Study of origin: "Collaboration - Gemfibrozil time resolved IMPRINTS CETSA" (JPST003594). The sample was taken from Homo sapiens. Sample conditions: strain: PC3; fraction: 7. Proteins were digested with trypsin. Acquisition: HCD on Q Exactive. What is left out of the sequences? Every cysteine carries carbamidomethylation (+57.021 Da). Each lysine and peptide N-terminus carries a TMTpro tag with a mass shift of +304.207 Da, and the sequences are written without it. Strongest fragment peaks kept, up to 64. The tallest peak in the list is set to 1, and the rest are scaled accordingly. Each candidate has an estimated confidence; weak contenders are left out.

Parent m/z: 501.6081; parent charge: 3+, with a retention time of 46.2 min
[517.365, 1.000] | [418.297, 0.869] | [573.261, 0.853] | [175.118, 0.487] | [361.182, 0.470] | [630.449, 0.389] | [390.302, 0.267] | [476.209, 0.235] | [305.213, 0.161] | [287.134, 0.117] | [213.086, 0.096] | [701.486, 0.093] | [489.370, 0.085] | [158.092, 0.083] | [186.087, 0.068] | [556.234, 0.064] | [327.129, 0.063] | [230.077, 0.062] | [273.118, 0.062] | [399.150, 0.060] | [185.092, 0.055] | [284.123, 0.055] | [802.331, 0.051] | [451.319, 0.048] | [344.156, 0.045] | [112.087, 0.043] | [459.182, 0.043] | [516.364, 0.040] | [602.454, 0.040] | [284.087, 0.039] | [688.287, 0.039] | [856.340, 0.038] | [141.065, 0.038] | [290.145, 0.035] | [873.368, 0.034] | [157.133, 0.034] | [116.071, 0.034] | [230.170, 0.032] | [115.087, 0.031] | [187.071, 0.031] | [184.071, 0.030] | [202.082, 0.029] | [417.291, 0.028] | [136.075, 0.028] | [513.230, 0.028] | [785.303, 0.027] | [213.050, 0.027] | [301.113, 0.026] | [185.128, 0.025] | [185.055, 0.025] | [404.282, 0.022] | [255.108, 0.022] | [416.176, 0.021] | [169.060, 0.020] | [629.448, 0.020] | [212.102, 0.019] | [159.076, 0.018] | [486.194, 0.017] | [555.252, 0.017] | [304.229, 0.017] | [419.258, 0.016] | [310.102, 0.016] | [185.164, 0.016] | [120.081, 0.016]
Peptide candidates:
1. IVLANDPDADR - confident
Theoretical neutral mass: 1501.8061 Da
Precursor error: -2.4 ppm
Matched intensity: 91%
Source protein: Phosphopentomutase (PGM2, Q96G03)
Residues: 317-327
Neutral mass: 1501.802 Da
Order not fixed by the main ion series: none
Fragment ions: immonium R-NH3 (112.087), internal LA-CO (157.133), y1-NH3 (158.092), internal DA-CO (159.076), y1 (175.118), internal DP-CO (185.092), internal LA (185.128), internal AN (186.087), internal DA (187.071), internal ND-CO (202.082), internal DP (213.086), internal ND (230.077), y2-NH3 (273.118), internal PDA (284.123), y5^2 (287.134), y2 (290.145), internal AND (301.113), cleaved tag (305.213), internal NDP (327.129), y3-NH3 (344.156), y3 (361.182), a1 (390.302), internal DPDA (399.150), b1 (418.297), y4-NH3 (459.182), y4 (476.209), a2 (489.370), b2 (517.365), y5-H2O (555.252), y5-NH3 (556.234), y5 (573.261), a3 (602.454), b3 (630.449), y6 (688.287), b4 (701.486), y7-NH3 (785.303), y7 (802.331), y8-NH3 (856.340), y8 (873.368)